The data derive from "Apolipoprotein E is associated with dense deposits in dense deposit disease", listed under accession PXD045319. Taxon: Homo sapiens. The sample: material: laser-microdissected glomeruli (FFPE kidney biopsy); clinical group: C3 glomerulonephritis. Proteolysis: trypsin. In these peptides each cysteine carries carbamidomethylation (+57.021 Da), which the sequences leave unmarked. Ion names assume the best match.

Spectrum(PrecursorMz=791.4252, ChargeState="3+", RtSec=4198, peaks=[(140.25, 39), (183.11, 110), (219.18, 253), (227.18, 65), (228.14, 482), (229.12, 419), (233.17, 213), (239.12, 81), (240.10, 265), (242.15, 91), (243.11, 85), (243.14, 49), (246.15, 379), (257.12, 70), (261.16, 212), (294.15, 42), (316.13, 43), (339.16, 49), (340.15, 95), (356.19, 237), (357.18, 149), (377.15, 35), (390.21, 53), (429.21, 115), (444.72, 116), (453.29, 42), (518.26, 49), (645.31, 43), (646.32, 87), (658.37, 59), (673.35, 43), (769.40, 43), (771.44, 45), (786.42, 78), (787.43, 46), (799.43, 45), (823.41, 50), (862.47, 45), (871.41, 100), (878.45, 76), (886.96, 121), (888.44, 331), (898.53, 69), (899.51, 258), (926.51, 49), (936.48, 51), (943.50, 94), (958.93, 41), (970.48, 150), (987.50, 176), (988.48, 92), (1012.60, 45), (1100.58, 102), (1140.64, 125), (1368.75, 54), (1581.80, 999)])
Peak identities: 246.15 = y2 | 261.16 = b2 | 390.21 = b3 | 518.26 = b4 | 646.32 = b5 | 888.44 = b7 | 987.50 = b8 | 1100.58 = b9 | 886.96 = b14^2 | 943.50 = b15^2 | 228.14 = y2-H2O | 229.12 = y2-NH3 | 356.19 = y3-H2O | 357.18 = y3-NH3 | 1368.75 = y11-NH3 | 871.41 = b7-NH3 | 970.48 = b8-NH3 | 878.45 = b14-NH3^2 | 233.17 = a2 | 429.21 = int(WEL)
Potential peptides:
1. FLEQQNQVLQTKWELLQQV, confident
Elemental formula: C108H170N28O32 | Calculated mass: 2371.2536 Da | Error: +0.1 ppm | Share of listed intensity explained: 49% | Bonds covered: 10 of 18 | Observed mass: 2371.254 Da | Order taken from the database: F1-L2, N6-Q7, Q10-E14, L16-Q17, Q18-V19